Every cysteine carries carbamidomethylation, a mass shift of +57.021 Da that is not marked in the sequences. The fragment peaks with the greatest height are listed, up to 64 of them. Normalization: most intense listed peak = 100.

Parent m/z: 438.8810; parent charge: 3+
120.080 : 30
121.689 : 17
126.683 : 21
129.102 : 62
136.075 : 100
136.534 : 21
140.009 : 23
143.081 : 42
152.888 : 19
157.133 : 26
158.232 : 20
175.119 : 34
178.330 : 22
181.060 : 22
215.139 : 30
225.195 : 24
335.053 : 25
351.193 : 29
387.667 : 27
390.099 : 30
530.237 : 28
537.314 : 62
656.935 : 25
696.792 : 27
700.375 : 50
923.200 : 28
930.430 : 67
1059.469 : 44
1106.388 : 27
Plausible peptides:
1) AALEDDYFKSR, almost certain
PTMs: none | Error: -3.0 ppm | Intensity explained: 47% | Protein match: Citrate synthase (Fjoh_0367, A5FN11)
Peak labels:
120.080  imm(F)
136.075  imm(Y)
143.081  b2
175.119  y1
530.237  y8(2+)
537.314  y4
700.375  y5
930.430  y7
1059.469  y8

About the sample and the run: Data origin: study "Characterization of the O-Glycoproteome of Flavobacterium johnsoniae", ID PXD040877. This one is from Flavobacterium johnsoniae UW101. Sample conditions: strain: UW101; extract: SDS-PAGE gel bands, trypsin digest. Proteins were proteolysed with trypsin. MS/MS acquired on Orbitrap Fusion Lumos.